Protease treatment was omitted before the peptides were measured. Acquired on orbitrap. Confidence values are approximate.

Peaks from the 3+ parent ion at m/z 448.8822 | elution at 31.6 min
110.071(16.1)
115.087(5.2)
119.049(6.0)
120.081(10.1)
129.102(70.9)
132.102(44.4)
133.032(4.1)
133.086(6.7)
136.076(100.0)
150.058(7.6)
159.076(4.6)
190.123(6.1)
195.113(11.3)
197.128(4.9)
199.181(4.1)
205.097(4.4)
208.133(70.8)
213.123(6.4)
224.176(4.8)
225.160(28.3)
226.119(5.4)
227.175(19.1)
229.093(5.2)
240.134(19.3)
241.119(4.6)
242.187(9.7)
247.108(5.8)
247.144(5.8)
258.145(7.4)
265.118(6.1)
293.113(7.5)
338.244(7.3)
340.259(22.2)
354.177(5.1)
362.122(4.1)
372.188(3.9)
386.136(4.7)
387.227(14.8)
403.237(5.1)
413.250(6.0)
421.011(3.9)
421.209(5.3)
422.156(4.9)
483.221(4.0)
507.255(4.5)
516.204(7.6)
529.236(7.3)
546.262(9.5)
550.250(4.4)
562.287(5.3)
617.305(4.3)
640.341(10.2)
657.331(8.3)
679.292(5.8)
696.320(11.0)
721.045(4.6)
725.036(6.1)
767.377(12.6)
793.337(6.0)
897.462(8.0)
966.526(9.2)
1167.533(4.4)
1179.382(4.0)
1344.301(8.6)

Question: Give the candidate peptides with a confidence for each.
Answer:
  KEYEEKGGEYL (prob. 99%)

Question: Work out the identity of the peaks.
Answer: 132.102: y(1); 136.076: immonium Y; 240.134: b(2)-H2O; 241.119: b(2)-NH3; 258.145: b(2); 372.188: internal EKGG; 421.209: b(3); 422.156: internal EYE; 550.250: b(4); 679.292: b(5)

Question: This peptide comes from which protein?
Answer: Actin-related protein 5 (ACTR5, Q9H9F9), residues 555 to 565.